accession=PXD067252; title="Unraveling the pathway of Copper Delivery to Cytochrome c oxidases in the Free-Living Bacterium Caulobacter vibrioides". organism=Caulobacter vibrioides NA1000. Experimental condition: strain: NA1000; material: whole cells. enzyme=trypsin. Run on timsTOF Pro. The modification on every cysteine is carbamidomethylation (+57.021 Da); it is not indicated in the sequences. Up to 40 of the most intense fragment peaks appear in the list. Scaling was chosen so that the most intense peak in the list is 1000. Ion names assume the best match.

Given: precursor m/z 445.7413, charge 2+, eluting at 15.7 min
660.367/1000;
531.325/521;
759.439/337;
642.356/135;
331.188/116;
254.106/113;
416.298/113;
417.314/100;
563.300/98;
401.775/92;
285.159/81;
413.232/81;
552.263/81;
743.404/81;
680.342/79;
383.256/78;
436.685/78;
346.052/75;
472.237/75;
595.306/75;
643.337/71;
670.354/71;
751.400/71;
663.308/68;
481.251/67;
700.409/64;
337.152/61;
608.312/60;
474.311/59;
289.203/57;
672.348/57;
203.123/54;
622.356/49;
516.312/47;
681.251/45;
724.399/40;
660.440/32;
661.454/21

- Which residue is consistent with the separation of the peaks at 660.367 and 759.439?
  A difference of 99.072 is observed; it matches valine (V), residue mass 99.068.

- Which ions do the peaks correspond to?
  203.123 (a2) | 416.298 (y3) | 472.237 (internal VEDK) | 531.325 (y4) | 642.356 (y5-18) | 643.337 (y5-17) | 660.367 (y5) | 759.439 (y6)

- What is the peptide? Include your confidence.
  MVEDKIR
Probability: 0.99

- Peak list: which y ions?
  y3, y4, y5 and y6.

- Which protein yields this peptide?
  6,7-dimethyl-8-ribityllumazine synthase 2 (ribH2, Q9A8J4), residues 1 to 7.